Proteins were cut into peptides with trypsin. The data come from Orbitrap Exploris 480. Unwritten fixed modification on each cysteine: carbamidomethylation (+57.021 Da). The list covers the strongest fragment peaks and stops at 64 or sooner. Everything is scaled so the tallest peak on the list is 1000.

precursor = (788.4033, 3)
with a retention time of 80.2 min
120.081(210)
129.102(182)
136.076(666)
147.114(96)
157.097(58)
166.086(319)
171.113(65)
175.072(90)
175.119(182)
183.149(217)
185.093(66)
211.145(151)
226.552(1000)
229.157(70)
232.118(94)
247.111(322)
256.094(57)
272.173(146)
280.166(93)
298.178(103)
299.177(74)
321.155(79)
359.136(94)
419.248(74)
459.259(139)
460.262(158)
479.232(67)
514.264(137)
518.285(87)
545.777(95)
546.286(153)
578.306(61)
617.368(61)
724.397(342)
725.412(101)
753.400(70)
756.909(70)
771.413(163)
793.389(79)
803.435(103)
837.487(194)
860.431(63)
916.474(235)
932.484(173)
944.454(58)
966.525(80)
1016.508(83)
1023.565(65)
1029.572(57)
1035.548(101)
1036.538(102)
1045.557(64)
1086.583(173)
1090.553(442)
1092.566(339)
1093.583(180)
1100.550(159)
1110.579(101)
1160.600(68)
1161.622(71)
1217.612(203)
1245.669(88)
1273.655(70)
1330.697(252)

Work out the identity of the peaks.
ion	m/z
y1-H2O+	129.102
imm. Y	136.076
y1+	147.114
internal-PSI-H2O	280.166
internal-PSI	298.178
b7++	419.248
y4+	479.232
b4+	514.264
y10++	545.777
y5+	578.306
b6+	724.397
y7+	793.389
b7+	837.487
y17-H2O++	916.474
b8+	966.525
b9+	1023.565
y10+	1090.553
b10-H2O+	1092.566
b20-NH3++	1100.550
b10+	1110.579
b11+	1273.655

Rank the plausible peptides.
REDIPLLEGSYPSINTVSNMK, 99%

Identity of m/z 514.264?
Ion b4+ is the peak at m/z 514.264: the first 4 residues (REDI), charge 1+.

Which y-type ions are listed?
y1, y4, y5, y7 and y10.